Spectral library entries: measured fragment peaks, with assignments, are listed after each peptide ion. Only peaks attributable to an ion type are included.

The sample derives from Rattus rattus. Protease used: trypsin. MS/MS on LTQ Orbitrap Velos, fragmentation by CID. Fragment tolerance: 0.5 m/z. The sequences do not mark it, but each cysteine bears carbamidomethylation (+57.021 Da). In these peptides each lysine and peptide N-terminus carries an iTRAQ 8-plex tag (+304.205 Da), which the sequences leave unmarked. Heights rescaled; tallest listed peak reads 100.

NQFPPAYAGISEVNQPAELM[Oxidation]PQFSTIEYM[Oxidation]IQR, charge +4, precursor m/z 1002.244
626.08 34 b9++
682.59 22 b10++
694.42 47 b3+
695.50 12 b3+ iso1
726.36 17 y5+
765.24 31 y12++
855.51 33 y6+
856.46 22 y6+ iso1
959.65 24 b6+ or y15++
961.25 100 b15++
968.58 15 y7+
1043.88 98 y17++
1045.44 10 b17++
1107.80 16 y18++
1122.66 15 b7+
1156.52 23 y9+
1164.46 26 y19++
1193.68 13 b8+
1239.86 12 b20++
1250.70 15 b9+
1278.73 14 y21++
1363.64 21 b10+
1364.80 10 b10+ iso1
1528.77 18 y12+
1529.77 10 y12+ iso1
Probability: 0.99

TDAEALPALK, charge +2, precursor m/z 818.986
451.37 28 y1+
521.27 57 b2+
522.34 9 b2+ iso1
564.39 10 a3+ or y2+
592.33 11 b3+
721.43 31 b4+
732.48 100 y4+
733.51 26 y4+ iso1
792.49 52 b5+
845.68 13 y5+
887.53 13 b6-H2O+
905.56 92 b6+
906.54 29 b6+ iso1
916.68 20 y6+
1045.68 9 y7+
1073.60 10 b8+
1099.65 11 y8-NH3+
1116.71 41 y8+
1117.71 21 y8+ iso1
1186.62 15 b9+
1187.69 9 b9+ iso1
1231.70 11 y9+
Probability: 0.99

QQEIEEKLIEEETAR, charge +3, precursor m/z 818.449
433.36 66 b1+
476.27 35 y4+
605.33 79 y5+
690.46 83 b3+
697.09 41 y9++
716.41 35 y6-H2O+
734.33 98 y6+
747.61 79 b7++
761.74 67 y10++
847.49 100 y7+
848.51 30 y7+ iso1
882.89 49 y12++
932.53 50 b5+
947.27 40 y13++
960.57 70 y8+
961.67 38 y8+ iso1
989.92 49 b11++
1054.27 46 b12++
1061.64 45 b6+
Probability: 0.99

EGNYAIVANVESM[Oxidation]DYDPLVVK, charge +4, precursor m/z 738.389
430.41 17 y5++
451.36 45 y1+
452.36 7 y1+ iso1
476.93 8 b6++
550.40 100 y2+
551.37 18 y2+ iso1
561.95 17 b8++
649.50 28 y3+
650.59 7 y3+ iso1
668.57 63 b10++
762.68 7 y4+
808.67 17 y11++
839.47 13 b5+
859.65 10 y5+
915.18 9 y13++
952.56 34 b6+
953.54 12 b6+ iso1
989.20 12 b15++
1037.77 8 b16-H2O++
1046.74 22 b16++
1051.67 17 b7+
1052.71 6 b7+ iso1
1122.64 10 b8+
1123.60 6 b8+ iso1
Probability: 0.99

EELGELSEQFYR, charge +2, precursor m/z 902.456
434.28 47 b1+
535.26 13 a2+
563.29 64 b2+
613.31 37 y4+
648.44 11 a3+
676.42 36 b3+
733.42 17 b4+
742.54 17 y5+
829.40 35 y6+
830.49 16 y6+ iso1
862.53 54 b5+
863.52 15 b5+ iso1
942.53 53 y7+
943.54 20 y7+ iso1
975.55 24 b6+
976.64 12 b6+ iso1
1071.53 19 y8+
1128.55 100 y9+
1129.52 50 y9+ iso1
1173.66 12 b8-H2O+
1191.60 19 b8+
1241.59 58 y10+
1242.60 34 y10+ iso1
1319.61 12 b9+
1352.65 13 y11-H2O+
1370.64 62 y11+
1371.62 35 y11+ iso1
Probability: 0.99